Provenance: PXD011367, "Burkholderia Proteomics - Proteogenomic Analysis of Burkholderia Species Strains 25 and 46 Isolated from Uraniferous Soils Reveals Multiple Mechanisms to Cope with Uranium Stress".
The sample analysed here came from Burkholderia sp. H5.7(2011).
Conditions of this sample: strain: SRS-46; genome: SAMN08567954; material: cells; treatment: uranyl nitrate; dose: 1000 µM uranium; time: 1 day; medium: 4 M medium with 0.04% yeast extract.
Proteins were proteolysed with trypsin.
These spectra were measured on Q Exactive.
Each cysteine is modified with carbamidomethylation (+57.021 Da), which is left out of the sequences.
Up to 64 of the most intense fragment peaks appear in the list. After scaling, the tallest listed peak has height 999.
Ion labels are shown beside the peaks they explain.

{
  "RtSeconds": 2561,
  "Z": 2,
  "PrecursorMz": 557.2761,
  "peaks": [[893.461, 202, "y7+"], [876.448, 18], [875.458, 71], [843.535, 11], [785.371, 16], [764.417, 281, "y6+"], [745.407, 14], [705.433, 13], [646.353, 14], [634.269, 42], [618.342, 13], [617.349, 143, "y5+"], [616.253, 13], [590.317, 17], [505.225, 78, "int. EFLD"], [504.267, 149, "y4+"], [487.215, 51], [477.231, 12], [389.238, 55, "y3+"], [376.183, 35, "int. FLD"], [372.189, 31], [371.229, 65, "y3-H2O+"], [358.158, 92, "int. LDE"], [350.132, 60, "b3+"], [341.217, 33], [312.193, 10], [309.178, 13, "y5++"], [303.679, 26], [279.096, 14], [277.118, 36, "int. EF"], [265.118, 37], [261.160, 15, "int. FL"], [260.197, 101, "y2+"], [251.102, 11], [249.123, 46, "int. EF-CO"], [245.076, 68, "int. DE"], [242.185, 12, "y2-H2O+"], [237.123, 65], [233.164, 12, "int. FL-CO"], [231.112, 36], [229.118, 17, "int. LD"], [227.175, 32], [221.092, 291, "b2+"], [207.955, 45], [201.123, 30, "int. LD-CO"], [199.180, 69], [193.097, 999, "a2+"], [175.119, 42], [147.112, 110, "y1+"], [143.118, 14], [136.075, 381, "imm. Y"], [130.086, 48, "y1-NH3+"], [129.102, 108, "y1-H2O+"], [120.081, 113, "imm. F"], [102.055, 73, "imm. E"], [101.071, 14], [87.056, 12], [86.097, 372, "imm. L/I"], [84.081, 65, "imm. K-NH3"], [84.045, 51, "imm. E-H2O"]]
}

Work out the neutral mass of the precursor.
1112.538 Da, which is the difference m/z − 1.00728 multiplied by 2.

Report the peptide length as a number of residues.
Length: 9 residues.

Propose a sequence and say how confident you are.
GYEFLDEIK
Posterior probability: 0.99

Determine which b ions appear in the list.
b2 and b3.

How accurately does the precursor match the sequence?
Theory gives m/z 557.2768; the error is then -1.2 ppm.

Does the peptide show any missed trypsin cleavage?
Missed cleavages: none.